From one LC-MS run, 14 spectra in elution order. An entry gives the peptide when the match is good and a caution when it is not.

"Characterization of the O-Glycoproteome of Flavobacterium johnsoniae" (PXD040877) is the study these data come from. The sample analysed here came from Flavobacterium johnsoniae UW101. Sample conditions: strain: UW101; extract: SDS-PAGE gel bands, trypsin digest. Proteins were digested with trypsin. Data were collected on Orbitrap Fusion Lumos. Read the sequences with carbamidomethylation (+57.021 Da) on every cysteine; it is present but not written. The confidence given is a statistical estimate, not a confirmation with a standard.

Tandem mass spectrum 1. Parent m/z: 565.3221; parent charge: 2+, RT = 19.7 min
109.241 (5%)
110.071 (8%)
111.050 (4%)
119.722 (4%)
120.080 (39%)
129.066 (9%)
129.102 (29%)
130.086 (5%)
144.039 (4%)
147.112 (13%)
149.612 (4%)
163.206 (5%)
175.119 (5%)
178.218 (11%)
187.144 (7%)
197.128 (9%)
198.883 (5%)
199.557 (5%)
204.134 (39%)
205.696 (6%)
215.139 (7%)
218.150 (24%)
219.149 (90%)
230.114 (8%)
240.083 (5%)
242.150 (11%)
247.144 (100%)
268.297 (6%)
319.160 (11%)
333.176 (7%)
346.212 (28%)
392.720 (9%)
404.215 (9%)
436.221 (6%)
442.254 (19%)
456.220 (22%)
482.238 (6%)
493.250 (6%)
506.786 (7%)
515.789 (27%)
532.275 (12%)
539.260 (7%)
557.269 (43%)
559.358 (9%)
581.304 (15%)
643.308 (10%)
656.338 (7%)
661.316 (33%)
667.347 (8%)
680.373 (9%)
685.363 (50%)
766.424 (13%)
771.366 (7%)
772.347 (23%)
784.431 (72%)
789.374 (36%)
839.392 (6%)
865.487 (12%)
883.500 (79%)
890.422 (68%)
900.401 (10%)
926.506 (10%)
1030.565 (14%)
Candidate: VFVVKTHDGK, very strong, 99%
Fragment ions: imm. H (110.071); imm. F (120.080); y(1)-H2O (129.102); y(1)-NH3 (130.086); y(1) (147.112); y(2) (204.134); a(2) (219.149); b(2) (247.144); y(3) (319.160); b(3) (346.212); y(7)²⁺ (392.720); y(8)²⁺ (442.254); y(4) (456.220); int KTHD (482.238); y(9)-H2O²⁺ (506.786); y(9)²⁺ (515.789); y(5)-H2O (539.260); y(5) (557.269); y(6)-H2O (667.347); y(6) (685.363); y(7)-H2O (766.424); y(7) (784.431); y(8)-H2O (865.487); y(8) (883.500); b(8) (926.506); y(9) (1030.565)
Likely also present: GALTQEQADAK (2+), giving b(2) (129.066); y(2) (218.150); b(3) (242.150); y(3) (333.176); y(4) (404.215); y(5) (532.275); y(6) (661.316); y(7) (789.374); y(8) (890.422)

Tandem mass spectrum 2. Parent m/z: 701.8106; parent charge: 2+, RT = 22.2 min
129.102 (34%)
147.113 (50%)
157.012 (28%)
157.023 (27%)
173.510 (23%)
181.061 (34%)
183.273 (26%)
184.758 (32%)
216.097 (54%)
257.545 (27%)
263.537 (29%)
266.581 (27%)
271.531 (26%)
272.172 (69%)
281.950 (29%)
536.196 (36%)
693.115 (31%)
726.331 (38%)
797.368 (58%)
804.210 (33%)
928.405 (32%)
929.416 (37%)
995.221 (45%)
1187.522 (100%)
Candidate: SQGTTMAYEESAK, strong, 90%
Fragment ions: y(1)-H2O (129.102); y(1) (147.113); b(2) (216.097); y(6) (726.331); y(7) (797.368); y(8) (928.405); y(8) isotope (929.416); y(11) (1187.522)

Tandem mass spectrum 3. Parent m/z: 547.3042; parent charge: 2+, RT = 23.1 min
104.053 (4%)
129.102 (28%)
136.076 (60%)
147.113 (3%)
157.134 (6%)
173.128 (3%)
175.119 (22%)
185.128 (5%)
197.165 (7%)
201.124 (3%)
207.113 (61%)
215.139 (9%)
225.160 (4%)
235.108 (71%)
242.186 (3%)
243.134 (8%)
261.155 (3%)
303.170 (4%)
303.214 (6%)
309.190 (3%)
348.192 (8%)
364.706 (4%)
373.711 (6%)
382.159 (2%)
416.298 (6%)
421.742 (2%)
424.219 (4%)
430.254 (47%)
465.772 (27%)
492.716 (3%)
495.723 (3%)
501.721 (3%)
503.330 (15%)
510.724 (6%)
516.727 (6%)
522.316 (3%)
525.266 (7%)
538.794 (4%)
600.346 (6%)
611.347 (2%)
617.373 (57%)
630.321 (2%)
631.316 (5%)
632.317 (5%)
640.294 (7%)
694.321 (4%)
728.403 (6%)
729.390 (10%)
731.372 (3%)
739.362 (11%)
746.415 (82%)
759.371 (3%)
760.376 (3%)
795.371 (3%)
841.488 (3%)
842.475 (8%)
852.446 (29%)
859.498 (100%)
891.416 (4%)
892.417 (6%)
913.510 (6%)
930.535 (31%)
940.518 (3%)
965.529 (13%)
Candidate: YALENSLKR, very strong, 99%
Fragment ions: imm. Y (136.076); int AL-CO (157.134); int SL-CO (173.128); y(1) (175.119); int AL (185.128); int SL (201.124); a(2) (207.113); int LE-CO (215.139); b(2) (235.108); int LE (243.134); y(2) (303.214); y(5)²⁺ (309.190); b(3) (348.192); y(6)-H2O²⁺ (364.706); y(6)²⁺ (373.711); y(3) (416.298); y(7)-NH3²⁺ (421.742); y(7)²⁺ (430.254); y(8)²⁺ (465.772); y(4) (503.330); parent-NH3²⁺ (538.794); y(5)-NH3 (600.346); y(5) (617.373); y(6)-H2O (728.403); y(6)-NH3 (729.390); y(6) (746.415); y(7)-H2O (841.488); y(7)-NH3 (842.475); y(7) (859.498); y(8)-NH3 (913.510); y(8) (930.535)
Likely also present: KIIVDTYGGK (2+), giving y(1) (147.113); b(2) (242.186); y(3) (261.155); y(4) (424.219); y(5) (525.266); y(6) (640.294); y(7) (739.362); y(8) (852.446); y(9) (965.529)

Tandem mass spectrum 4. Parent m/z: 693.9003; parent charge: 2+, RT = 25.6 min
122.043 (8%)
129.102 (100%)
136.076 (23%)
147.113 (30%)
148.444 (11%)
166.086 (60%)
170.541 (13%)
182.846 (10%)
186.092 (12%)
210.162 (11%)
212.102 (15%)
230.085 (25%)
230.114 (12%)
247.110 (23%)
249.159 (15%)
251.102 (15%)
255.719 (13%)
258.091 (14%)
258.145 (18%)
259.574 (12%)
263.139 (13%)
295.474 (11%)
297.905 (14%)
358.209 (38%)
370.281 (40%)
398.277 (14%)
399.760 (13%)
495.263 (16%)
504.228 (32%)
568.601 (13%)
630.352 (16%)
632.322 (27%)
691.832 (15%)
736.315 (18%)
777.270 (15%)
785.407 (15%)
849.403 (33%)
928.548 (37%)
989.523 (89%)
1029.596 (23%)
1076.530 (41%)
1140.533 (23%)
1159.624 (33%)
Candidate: KVGLPCFVKPNK, strong, 90%
Fragment ions: y(1)-H2O (129.102); y(1) (147.113); b(2)-H2O (210.162); y(3) (358.209); a(4) (370.281); b(4) (398.277); y(8)²⁺ (495.263); int PCFV (504.228); int PCFVK (632.322); b(7)-NH3 (785.407); y(8) (989.523); b(9) (1029.596); y(10) (1159.624)

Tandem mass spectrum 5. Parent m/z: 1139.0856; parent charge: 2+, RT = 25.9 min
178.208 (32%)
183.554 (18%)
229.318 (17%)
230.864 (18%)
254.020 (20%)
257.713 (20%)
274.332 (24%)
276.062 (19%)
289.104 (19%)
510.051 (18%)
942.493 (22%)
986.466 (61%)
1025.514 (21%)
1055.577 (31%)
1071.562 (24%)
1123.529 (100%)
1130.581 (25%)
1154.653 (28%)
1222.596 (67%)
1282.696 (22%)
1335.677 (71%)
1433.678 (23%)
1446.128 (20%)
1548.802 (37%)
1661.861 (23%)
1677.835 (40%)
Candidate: KVDEKENVLVHQYGFQTSR, strong, 90%
Fragment ions: b(8) (942.493); y(8) (986.466); y(17)²⁺ (1025.514); b(9) (1055.577); y(9) (1123.529); parent-NH3²⁺ (1130.581); b(10) (1154.653); y(10) (1222.596); y(11) (1335.677); y(13) (1548.802); y(14) (1677.835)

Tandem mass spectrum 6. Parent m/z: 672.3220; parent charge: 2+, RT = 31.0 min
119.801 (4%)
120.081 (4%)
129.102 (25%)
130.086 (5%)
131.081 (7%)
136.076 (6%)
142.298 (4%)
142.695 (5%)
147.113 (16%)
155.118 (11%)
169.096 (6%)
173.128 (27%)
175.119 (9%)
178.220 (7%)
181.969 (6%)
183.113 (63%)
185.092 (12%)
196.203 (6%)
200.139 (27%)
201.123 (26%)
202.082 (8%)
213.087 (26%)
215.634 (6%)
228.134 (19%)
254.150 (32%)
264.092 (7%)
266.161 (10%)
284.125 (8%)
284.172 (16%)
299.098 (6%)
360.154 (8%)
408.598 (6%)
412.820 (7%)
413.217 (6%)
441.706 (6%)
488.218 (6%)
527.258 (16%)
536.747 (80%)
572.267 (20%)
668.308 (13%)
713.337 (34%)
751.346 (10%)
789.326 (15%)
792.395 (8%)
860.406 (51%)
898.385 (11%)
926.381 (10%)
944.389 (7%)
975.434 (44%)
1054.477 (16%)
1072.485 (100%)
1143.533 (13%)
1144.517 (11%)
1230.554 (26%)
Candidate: ISAPDFWNEHK, very strong, 99%
Fragment ions: imm. F (120.081); y(1)-H2O (129.102); y(1)-NH3 (130.086); y(1) (147.113); int AP (169.096); a(2) (173.128); b(2)-H2O (183.113); int PD-CO (185.092); b(2) (201.123); int PD (213.087); b(3)-H2O (254.150); y(2)-H2O (266.161); int APD (284.125); y(2) (284.172); int PDF (360.154); y(3) (413.217); y(7)²⁺ (488.218); y(4) (527.258); y(8)²⁺ (536.747); y(9)²⁺ (572.267); y(5) (713.337); int PDFWNE (789.326); y(6) (860.406); y(7) (975.434); y(8)-H2O (1054.477); y(8) (1072.485); y(9) (1143.533); y(10) (1230.554)

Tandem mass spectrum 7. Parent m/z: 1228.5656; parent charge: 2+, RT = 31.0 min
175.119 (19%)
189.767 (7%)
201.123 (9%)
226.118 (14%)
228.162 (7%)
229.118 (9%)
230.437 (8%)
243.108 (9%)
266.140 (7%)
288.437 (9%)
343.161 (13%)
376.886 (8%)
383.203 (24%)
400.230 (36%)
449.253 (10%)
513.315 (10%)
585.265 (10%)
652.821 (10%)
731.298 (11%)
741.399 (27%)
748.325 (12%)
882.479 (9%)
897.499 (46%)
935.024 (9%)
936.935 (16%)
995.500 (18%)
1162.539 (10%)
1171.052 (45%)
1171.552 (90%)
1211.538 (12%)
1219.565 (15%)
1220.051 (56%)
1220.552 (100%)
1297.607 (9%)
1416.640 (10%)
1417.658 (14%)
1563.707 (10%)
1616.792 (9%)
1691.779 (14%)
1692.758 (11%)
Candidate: DINQNYQFEYEDRNNLPQR, very strong, 99%
Fragment ions: y(1) (175.119); a(2) (201.123); int PQ (226.118); b(2) (229.118); int NQ (243.108); b(3) (343.161); y(3)-NH3 (383.203); y(3) (400.230); y(4) (513.315); b(5) (585.265); y(10)²⁺ (652.821); b(6)-NH3 (731.298); y(6) (741.399); b(6) (748.325); y(7) (897.499); y(8)-NH3 (995.500); y(18)-NH3²⁺ (1162.539); y(18)²⁺ (1171.052); y(18)²⁺ isotope (1171.552); parent-H2O²⁺ (1219.565); parent-NH3²⁺ (1220.051); parent-NH3²⁺ isotope (1220.552); y(11)-NH3 (1416.640); y(12)-NH3 (1563.707); y(13)-NH3 (1691.779)

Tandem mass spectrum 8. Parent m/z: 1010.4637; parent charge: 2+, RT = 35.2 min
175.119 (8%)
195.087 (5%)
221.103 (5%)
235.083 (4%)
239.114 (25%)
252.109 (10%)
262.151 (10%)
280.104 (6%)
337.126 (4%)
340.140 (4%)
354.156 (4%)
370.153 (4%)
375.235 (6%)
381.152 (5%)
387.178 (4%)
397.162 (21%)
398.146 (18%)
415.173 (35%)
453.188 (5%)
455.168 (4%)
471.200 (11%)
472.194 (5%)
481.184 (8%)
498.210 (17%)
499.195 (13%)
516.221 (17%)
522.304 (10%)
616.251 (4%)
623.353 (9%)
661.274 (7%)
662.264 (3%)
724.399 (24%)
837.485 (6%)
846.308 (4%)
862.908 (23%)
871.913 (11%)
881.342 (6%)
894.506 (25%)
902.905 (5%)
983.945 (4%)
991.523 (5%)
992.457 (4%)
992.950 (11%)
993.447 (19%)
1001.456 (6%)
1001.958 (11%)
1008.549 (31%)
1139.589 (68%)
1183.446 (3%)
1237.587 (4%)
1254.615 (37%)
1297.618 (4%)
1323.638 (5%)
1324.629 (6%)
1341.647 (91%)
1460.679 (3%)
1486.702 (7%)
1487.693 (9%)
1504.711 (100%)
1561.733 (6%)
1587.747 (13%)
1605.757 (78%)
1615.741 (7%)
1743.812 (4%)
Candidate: YNHTYSDMNGITTFISR, very strong, 99%
Fragment ions: y(1) (175.119); int HT-H2O (221.103); int HT (239.114); int NH (252.109); y(2) (262.151); y(3) (375.235); a(3) (387.178); b(3)-H2O (397.162); b(3)-NH3 (398.146); b(3) (415.173); b(4)-H2O (498.210); b(4)-NH3 (499.195); b(4) (516.221); y(4) (522.304); y(5) (623.353); b(5)-H2O (661.274); b(5)-NH3 (662.264); y(6) (724.399); y(7) (837.485); y(15)-H2O²⁺ (862.908); y(15)²⁺ (871.913); b(7) (881.342); y(8) (894.506); y(9)-NH3 (991.523); parent-H2O²⁺ (1001.456); parent-NH3²⁺ (1001.958); y(9) (1008.549); y(10) (1139.589); b(10) (1183.446); y(11)-NH3 (1237.587); y(11) (1254.615); y(12)-H2O (1323.638); y(12)-NH3 (1324.629); y(12) (1341.647); y(13)-H2O (1486.702); y(13)-NH3 (1487.693); y(13) (1504.711); y(14)-H2O (1587.747); y(14) (1605.757)

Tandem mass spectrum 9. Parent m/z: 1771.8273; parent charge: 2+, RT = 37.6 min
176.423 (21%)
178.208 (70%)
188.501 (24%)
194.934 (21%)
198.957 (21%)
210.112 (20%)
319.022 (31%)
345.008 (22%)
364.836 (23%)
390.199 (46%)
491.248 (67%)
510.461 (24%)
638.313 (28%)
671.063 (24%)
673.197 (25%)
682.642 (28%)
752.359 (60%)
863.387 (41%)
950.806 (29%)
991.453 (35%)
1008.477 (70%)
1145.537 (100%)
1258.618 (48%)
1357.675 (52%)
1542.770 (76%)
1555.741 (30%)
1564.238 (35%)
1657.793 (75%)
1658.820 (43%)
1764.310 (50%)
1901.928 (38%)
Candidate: TTVDYSYGNSANQIQMLNGQVLHQQNFTGEGK, strong, 90%
Fragment ions: y(4) (390.199); y(5) (491.248); y(6) (638.313); y(7) (752.359); y(8)-NH3 (863.387); y(9)-NH3 (991.453); y(9) (1008.477); y(10) (1145.537); y(11) (1258.618); y(14) (1542.770)

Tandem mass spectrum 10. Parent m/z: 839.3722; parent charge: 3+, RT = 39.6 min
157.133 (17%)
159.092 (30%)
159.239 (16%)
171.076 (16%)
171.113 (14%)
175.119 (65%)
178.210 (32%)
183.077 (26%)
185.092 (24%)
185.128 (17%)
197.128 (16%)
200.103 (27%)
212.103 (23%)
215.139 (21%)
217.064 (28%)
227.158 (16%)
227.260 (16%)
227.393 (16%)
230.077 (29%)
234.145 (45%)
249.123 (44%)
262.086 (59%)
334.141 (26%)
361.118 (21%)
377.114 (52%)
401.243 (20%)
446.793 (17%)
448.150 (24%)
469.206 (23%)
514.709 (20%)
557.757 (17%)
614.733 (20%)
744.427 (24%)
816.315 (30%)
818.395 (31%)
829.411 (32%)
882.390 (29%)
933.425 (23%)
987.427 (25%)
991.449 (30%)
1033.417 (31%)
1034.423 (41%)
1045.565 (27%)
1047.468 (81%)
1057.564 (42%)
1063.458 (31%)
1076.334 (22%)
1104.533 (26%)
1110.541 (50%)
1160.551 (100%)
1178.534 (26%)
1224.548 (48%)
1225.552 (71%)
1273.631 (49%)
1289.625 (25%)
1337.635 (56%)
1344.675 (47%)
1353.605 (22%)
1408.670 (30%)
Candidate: M[Oxidation]NDAFDGNNLALLNDDMM[Oxidation]WKR, weak, 50%; or M[Oxidation]NDAFDGNNLALLNDDM[Oxidation]MWKR, weak, 40%
Fragment ions (best match): imm. W (159.092); y(1) (175.119); b(2) (262.086); int DAF (334.141); b(3) (377.114); b(4) (448.150); y(13)²⁺ (818.395); y(6) (882.390); y(7)-CH4SO (933.425); y(8)-CH4SO (1047.468); y(9)-CH4SO (1160.551); y(9) (1224.548); y(9) isotope (1225.552); y(10)-CH4SO (1273.631); y(10) (1337.635); y(11)-CH4SO (1344.675); y(11) (1408.670)

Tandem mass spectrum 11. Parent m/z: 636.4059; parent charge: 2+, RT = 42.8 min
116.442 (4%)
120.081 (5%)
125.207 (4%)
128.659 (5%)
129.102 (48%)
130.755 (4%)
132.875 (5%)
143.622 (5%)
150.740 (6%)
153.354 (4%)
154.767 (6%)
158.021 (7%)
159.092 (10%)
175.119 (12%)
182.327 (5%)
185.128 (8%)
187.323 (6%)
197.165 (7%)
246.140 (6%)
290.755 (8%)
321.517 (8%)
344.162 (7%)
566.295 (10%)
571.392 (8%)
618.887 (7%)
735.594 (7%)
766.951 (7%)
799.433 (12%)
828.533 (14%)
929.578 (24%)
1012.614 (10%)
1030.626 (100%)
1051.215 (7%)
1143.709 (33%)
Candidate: KITTGTVLGIIR, very strong, 99%
Fragment ions: y(1) (175.119); y(5) (571.392); y(8) (828.533); y(9) (929.578); y(10)-H2O (1012.614); y(10) (1030.626); y(11) (1143.709)

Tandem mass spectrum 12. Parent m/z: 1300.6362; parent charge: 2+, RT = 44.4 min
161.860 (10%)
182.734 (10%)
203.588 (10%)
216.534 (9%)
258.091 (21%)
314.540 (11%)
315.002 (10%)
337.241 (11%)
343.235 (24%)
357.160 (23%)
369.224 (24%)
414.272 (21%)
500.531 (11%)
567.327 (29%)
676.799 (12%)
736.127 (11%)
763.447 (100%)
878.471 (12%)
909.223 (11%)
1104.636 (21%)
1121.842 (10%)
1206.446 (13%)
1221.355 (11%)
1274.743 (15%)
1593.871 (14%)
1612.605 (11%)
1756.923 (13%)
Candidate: DSSPTPCVYAM[Oxidation]TGIIIDPVPTPPR, strong, 90%
Fragment ions: int PC (258.091); int PCV (357.160); y(3) (369.224); y(5) (567.327); y(7) (763.447); y(8) (878.471); y(10) (1104.636); y(12) (1274.743); y(15) (1593.871); y(16) (1756.923)

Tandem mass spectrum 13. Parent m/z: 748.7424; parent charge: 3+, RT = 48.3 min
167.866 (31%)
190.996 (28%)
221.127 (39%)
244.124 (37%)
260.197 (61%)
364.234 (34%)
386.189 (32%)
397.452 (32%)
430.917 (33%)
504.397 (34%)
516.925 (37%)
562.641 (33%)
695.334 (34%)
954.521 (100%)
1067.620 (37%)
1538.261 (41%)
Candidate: TGFTDLASTGLLIHISELDIK, weak, 60%
Fragment ions: y(2) (260.197); int LIH (364.234); y(8) (954.521); y(9) (1067.620)

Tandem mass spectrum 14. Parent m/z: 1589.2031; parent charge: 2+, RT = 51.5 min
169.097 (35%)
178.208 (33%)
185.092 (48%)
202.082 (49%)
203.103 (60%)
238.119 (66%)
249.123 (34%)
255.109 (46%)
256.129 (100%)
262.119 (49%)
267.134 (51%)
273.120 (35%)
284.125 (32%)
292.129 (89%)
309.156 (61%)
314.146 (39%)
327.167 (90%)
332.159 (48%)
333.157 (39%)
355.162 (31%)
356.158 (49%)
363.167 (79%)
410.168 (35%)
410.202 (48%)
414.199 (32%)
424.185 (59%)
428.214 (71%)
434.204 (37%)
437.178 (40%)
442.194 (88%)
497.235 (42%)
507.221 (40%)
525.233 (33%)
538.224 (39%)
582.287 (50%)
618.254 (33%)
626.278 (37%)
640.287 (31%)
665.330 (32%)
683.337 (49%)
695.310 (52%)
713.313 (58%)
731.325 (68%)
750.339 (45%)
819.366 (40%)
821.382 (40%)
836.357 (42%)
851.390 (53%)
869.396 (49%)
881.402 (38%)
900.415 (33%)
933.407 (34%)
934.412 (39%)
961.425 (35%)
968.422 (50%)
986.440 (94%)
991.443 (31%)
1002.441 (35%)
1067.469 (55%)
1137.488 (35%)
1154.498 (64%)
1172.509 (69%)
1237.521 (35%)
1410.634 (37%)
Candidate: DAPASPTQTSESPYYTFNFAYQANSATTF, strong, 90%
Fragment ions: y(2)-H2O (249.123); int ANS-H2O (255.109); a(3) (256.129); y(2) (267.134); int ANS (273.120); b(3) (284.125); int QAN (314.146); a(4) (327.167); int NFA (333.157); b(4) (355.162); int TFN (363.167); a(5) (414.199); b(5)-H2O (424.185); int PTQT (428.214); int AYQA (434.204); b(5) (442.194); int PYYT (525.233); int PASPTQ (582.287); b(8)-H2O (750.339); y(8)-H2O (821.382); b(9)-H2O (851.390); b(9) (869.396); b(11)-H2O (1067.469); b(12)-H2O (1154.498); b(12) (1172.509)